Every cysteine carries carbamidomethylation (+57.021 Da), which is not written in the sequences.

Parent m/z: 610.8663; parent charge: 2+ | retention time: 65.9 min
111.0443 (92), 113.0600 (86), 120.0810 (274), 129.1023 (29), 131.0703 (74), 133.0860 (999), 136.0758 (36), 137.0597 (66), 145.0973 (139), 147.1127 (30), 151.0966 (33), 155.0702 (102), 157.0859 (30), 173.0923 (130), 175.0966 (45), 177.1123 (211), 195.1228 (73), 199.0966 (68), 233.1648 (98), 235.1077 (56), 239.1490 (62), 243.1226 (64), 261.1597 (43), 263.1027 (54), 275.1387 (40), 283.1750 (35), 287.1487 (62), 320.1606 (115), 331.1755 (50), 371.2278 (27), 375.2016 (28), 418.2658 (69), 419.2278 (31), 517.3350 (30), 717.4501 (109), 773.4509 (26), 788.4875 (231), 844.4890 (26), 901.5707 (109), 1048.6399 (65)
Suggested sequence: TAFLASLVSALK
Probability: 0.99
Modifications: none
Molecular formula: C57H97N13O16
Intensity explained: 35%
Bond coverage: 7 of 11
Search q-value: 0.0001
Annotated peaks: imm. F at 120.0810; y8 at 788.4875; a2 at 145.0973; b2 at 173.0923; b3 at 320.1606; y7 at 717.4501; y9 at 901.5707; y4 at 418.2658; y10 at 1048.6399; FLAS internal at 419.2278; y1 at 147.1127; y5 at 517.3350; y1-H2O at 129.1023; ASLV internal at 371.2278

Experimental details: Sample: Mus musculus. Sample conditions: strain: T. gondii ME49 expressing GFP and luciferase; material: bone marrow-derived dendritic cells; treatment: Toxoplasma gondii infection; time: 2 h post-infection. The proteins had been digested by trypsin. Recorded with HCD fragmentation (instrument: Q Exactive HF).